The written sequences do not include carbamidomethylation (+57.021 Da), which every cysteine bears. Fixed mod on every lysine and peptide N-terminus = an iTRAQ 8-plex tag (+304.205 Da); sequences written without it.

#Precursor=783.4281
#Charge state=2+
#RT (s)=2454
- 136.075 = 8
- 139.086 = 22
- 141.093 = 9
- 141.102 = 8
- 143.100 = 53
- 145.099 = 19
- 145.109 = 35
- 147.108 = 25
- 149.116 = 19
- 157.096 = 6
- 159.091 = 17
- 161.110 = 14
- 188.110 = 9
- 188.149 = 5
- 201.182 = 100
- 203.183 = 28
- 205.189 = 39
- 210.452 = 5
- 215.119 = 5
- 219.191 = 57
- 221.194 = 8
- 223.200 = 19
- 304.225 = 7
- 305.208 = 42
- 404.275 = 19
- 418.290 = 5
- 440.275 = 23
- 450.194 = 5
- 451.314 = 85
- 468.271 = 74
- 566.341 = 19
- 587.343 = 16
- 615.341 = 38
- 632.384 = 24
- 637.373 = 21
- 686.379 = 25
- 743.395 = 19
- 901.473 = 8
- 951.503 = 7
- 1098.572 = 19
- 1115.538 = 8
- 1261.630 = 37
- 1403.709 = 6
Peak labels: y1 = 451.314 | b1 = 468.271 | tag ion = 305.208 | b2 = 615.341 | b3 = 686.379 | a1 = 440.275 | y3 = 637.373 | y7 = 1098.572 | b4 = 743.395 | y2 = 566.341 | W immonium = 159.091 | a2 = 587.343 | Y immonium = 136.075 | b7 = 1115.538 | y6 = 951.503
Possible peptides:
1. YFAGWADK	99%
Elemental formula: C61[13C]14H108N16[15N]2O18; Calculated monoisotopic mass: 1564.8499 Da; Mass error: -5.3 ppm; Share of listed intensity explained: 41%; Bond coverage: 7 of 7; Order not shown by the fragments: none

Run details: Protease for the digest: trypsin. The instrument in this experiment was Q Exactive.